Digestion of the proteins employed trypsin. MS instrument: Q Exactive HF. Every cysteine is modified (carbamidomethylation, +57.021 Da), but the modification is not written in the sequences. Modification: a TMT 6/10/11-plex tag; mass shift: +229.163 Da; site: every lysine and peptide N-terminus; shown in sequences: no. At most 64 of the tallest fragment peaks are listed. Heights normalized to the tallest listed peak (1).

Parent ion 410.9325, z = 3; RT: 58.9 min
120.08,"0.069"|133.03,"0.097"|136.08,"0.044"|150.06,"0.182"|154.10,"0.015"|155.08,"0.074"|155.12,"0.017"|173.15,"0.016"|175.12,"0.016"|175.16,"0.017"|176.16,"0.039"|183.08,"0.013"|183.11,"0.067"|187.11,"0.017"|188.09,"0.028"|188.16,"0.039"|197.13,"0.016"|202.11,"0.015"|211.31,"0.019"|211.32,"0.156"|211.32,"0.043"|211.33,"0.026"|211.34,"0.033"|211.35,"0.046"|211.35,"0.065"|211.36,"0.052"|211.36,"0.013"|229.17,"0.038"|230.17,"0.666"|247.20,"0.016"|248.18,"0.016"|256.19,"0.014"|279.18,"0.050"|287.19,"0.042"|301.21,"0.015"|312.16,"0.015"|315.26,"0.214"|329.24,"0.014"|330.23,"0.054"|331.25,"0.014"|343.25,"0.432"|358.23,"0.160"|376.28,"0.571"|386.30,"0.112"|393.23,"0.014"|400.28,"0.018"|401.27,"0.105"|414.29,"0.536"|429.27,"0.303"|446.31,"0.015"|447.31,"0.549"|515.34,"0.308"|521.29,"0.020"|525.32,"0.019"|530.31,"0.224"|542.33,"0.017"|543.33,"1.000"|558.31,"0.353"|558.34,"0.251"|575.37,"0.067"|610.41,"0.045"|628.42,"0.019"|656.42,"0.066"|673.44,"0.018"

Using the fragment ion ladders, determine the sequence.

The 3+ precursor at m/z 410.9325 corresponds to a neutral mass of 1229.776 Da.

y series | from C-terminus | start H2O + H+ (19.018):
y1 376.28: +357.26 = K(+229.16)
y2 447.31: +71.03 = A
y3 575.37: +128.06 = Q
From: last y ion; to: whole peptide (MH+); difference: 655.41 = a gap, left open

Reading the b ions from the N-terminus, with a proton (1.007) as the start:
b1 343.25: +342.24 = L/I with the terminal +229.16
b2 414.29: +71.04 = A
b3 543.33: +129.04 = E
b4 656.42: +113.09 = L/I
Step from the last b ion to MH+ less water: 556.35 = a gap, left open

The match is the peptide LAELQAK. Its calculated mass is 1229.775 Da. These steps cannot tell L from I.

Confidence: very likely
Ion assignments: y1 = 376.28, y2 = 447.31, y3 = 575.37, b1 = 343.25, b2 = 414.29, b3 = 543.33, b4 = 656.42, y3-17 = 558.34, b3-18 = 525.32, a1 = 315.26, a2 = 386.30, a3 = 515.34, a4 = 628.42, whole tag = 230.17